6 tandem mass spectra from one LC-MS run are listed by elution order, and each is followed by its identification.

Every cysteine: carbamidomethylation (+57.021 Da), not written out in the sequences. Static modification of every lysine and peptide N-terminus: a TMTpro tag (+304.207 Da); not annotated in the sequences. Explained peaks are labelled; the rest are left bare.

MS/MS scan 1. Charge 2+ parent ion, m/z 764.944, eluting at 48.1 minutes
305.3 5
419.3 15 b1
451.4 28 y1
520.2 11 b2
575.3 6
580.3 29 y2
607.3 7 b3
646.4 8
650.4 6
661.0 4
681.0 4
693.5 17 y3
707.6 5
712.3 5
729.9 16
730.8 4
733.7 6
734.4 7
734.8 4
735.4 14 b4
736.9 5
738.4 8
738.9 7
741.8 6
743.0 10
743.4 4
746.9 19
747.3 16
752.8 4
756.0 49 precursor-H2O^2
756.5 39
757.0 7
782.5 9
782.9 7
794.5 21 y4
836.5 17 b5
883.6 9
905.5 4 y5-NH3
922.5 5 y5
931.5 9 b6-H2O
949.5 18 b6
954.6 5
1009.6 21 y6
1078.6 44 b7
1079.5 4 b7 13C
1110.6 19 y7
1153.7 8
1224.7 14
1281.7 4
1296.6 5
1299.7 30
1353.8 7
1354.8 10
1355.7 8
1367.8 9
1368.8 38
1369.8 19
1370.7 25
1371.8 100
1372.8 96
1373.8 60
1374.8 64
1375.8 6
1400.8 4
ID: NTSQTLEK (0.99)

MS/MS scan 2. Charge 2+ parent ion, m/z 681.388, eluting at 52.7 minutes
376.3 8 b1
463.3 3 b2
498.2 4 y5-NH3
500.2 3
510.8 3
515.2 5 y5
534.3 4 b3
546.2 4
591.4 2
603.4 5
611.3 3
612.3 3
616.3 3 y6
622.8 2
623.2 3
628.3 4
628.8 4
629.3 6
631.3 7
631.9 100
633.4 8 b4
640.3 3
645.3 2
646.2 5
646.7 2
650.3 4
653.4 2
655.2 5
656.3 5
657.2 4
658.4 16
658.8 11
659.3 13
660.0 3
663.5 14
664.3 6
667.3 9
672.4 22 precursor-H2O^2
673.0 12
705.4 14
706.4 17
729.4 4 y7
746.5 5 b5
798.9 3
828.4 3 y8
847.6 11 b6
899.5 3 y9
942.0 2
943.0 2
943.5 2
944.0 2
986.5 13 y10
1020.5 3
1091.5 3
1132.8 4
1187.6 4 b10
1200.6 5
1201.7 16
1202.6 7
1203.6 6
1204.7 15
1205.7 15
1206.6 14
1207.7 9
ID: ASAVLTPGGER (0.99)

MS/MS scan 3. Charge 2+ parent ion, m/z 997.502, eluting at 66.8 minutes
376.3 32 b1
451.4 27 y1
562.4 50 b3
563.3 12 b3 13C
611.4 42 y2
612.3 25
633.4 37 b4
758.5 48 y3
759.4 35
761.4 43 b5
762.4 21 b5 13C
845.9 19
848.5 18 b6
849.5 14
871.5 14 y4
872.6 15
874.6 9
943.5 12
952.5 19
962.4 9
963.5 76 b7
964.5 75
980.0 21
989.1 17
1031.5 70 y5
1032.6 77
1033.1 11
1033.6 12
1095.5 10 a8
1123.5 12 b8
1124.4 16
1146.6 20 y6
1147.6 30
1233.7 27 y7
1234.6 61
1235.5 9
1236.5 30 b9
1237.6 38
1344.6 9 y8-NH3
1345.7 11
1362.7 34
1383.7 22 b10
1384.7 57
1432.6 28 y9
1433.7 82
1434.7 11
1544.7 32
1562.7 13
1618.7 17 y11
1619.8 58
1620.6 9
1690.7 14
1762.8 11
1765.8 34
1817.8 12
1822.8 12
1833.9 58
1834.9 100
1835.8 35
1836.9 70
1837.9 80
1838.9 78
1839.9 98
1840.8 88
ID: AGEAQSDCLFCK (0.99)

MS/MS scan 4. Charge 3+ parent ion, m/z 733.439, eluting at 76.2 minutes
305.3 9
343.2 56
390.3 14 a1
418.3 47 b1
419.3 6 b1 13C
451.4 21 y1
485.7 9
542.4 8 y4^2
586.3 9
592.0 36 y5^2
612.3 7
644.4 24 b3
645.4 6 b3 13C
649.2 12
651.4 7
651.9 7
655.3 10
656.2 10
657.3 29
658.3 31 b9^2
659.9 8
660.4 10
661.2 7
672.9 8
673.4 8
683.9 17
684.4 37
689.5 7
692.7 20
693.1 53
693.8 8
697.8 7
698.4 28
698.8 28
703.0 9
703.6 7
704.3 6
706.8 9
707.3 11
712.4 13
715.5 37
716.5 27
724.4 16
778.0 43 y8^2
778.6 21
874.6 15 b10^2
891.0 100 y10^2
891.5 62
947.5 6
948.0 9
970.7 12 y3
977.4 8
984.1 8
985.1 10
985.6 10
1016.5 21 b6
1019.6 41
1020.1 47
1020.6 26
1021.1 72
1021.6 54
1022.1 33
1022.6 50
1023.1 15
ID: LPEPCDVLSKK (0.99)

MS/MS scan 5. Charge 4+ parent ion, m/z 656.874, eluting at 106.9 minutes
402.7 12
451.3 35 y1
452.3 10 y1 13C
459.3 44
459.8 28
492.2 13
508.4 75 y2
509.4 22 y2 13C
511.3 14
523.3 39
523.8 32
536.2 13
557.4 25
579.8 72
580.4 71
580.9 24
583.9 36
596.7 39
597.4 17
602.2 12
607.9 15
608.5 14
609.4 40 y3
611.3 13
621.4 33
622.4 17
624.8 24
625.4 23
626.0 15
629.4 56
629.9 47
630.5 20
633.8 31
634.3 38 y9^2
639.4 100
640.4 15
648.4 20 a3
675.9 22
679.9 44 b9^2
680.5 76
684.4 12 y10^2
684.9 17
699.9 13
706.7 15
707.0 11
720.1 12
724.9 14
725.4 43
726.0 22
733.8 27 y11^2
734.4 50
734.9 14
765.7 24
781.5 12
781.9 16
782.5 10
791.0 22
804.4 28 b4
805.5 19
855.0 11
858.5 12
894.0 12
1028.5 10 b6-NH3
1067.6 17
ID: LEEQLQIVTGLWATETGK (0.99)

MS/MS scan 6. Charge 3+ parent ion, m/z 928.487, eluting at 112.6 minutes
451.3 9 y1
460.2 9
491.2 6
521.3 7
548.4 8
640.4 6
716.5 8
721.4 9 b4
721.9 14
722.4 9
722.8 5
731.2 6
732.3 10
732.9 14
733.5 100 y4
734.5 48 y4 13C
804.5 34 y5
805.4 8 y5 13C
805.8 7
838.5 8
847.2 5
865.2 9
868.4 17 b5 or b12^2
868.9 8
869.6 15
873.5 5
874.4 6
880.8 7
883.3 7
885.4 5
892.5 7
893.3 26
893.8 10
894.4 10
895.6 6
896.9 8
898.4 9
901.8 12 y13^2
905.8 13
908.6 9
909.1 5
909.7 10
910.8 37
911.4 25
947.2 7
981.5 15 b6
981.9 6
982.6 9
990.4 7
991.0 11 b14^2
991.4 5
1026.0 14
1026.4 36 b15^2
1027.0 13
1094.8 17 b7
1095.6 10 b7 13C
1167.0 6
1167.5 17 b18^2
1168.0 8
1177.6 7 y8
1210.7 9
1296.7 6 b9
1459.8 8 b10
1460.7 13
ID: TMLAFLLDSYFEDEAPNAK (0.99)

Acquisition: Sample source (organism): Streptomyces formicae. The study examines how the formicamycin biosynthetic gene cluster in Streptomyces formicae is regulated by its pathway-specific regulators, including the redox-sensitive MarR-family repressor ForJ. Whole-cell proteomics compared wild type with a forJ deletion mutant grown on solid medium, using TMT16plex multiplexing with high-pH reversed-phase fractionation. Experimental condition: material: whole-cell biomass; medium: SFM agar; time: 5 days growth. Digest: trypsin. Acquisition details: instrument Orbitrap Eclipse, fragmentation CID. Fragment m/z values are accurate only to about 0.5.